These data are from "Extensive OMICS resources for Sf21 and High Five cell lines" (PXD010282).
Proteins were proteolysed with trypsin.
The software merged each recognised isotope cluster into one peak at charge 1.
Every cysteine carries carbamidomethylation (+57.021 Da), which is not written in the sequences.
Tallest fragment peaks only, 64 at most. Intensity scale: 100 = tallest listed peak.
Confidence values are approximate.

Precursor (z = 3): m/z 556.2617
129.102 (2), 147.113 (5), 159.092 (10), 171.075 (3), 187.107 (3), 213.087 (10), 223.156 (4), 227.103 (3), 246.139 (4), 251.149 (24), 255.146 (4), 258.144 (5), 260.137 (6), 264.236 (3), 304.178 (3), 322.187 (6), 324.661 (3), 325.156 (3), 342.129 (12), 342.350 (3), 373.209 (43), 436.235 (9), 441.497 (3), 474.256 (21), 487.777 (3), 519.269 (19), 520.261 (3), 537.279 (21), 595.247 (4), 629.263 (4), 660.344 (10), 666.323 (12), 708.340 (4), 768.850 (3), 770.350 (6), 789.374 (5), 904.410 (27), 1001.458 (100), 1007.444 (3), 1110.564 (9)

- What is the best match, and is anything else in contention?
  HLANTEPDEWTPEK (0.99)

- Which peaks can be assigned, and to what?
  y1-H2O at 129.10, y1 at 147.11, imm W at 159.09, y3^2 at 187.11, int PD at 213.09, a2 at 223.16, int EP at 227.10, b2 at 251.15, y2-H2O at 258.14, b5-H2O^2 at 260.14, b3-H2O at 304.18, b3 at 322.19, b6-H2O^2 at 324.66, int EPD at 342.13, y3 at 373.21, b4 at 436.24, y4 at 474.26, b5-H2O at 519.27, b5 at 537.28, b6 at 666.32, y6 at 789.37, y7 at 904.41, y8 at 1001.46, b9 at 1007.44